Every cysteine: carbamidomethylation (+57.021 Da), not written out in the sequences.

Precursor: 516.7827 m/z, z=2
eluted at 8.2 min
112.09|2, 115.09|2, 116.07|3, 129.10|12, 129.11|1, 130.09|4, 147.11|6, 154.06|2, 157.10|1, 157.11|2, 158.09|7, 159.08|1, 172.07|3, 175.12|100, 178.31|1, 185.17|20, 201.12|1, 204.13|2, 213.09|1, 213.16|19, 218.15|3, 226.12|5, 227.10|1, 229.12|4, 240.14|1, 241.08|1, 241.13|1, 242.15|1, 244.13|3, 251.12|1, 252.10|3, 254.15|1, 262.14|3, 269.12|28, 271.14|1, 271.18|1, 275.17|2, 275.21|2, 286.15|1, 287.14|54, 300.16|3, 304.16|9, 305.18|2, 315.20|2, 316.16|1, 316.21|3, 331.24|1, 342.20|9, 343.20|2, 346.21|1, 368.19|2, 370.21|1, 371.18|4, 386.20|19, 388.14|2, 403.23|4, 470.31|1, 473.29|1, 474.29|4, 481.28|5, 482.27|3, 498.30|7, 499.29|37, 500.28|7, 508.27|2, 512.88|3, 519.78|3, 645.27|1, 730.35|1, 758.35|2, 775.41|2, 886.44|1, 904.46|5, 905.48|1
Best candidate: KEEEELKK, 90%
Calculated monoisotopic mass: 1031.5499 Da; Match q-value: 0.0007; Species: Homo sapiens; Measured neutral mass: 1031.551 Da; Order not fixed by the main ion series: none
Assigned peaks: y1+ at 147.11; y2+ at 275.21; y6+ at 775.41; y7+ at 904.46; b5+ at 645.27; b6+ at 758.35; b7+ at 886.44; y1-H2O+ at 129.10; y1-NH3+ at 130.09; b2-H2O+ at 240.14; precursor-NH3++ at 508.27

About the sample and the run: The sample originates from Homo sapiens. The sample: strain: HEK293T; material: cells; genotype: overexpression of Flag-tagged Amuc_2172; treatment: bait: Flag-Amuc_2172; extract: anti-Flag immunoprecipitation. Protease: trypsin. Mass spectrometer Orbitrap Fusion Lumos, fragmentation HCD.